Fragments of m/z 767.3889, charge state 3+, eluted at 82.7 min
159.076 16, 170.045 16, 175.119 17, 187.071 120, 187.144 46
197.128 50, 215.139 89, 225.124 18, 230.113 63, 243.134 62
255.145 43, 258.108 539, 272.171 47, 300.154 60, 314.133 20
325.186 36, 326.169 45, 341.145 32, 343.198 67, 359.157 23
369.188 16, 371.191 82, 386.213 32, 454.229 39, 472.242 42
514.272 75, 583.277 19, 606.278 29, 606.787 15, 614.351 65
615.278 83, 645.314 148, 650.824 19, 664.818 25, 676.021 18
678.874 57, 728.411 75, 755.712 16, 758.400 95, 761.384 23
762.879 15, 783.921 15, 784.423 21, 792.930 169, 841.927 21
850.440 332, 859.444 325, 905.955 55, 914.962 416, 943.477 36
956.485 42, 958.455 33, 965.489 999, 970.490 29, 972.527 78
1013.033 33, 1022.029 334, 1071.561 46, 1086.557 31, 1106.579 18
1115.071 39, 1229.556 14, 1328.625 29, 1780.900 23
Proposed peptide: AGELTEDEVERVITIMQNPR (high, 99%)
PTMs: none
Formula: C96H162N28O35S
Monoisotopic mass: 2299.1478 Da
Cleavages seen: 19 of 19
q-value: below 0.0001
From protein: Small ribosomal subunit protein uS13 (RPS18, P62269)
Position in protein: 56-75
Taxon: Homo sapiens
Observed mass: 2299.145 Da
Ion assignments: 159.076 is internal GE-CO; 175.119 is y1+; 187.071 is internal GE; 187.144 is internal LT-CO; 197.128 is internal LT-H2O; 215.139 is internal LT; 225.124 is internal EL-H2O; 230.113 is a3+; 243.134 is internal EL; 255.145 is y2-NH3+; 258.108 is b3+; 272.171 is y2+; 300.154 is internal GEL; 343.198 is a4+; 369.188 is y3-NH3+; 371.191 is b4+; 386.213 is y3+; 454.229 is b5-H2O+; 472.242 is b5+; 514.272 is y4+; 583.277 is b6-H2O+; 606.278 is b11-H2O++; 614.351 is y10++; 615.278 is b11++; 645.314 is y5+; 664.818 is b12++; 678.874 is y11++; 728.411 is y12++; 758.400 is y6+; 761.384 is precursor-H2O+++; 762.879 is b14-H2O++; 783.921 is y13-H2O++; 784.423 is y13-NH3++; 792.930 is y13++; 841.927 is y14-NH3++; 850.440 is y14++; 859.444 is y7+; 905.955 is y15-H2O++; 914.962 is y15++; 956.485 is y16-H2O++; 965.489 is y16++; 972.527 is y8+; 1013.033 is y17-H2O++; 1022.029 is y17++; 1086.557 is y18++; 1115.071 is y19++; 1229.556 is b11+; 1328.625 is b12+

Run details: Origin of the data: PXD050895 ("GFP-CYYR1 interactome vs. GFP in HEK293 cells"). The origin of the sample is Homo sapiens. Sample details: strain: HEK293; material: cell lysate; extract: GFP-Trap affinity pull-down. The protease used was trypsin. Spectra from Q Exactive HF-X, fragmentation method HCD.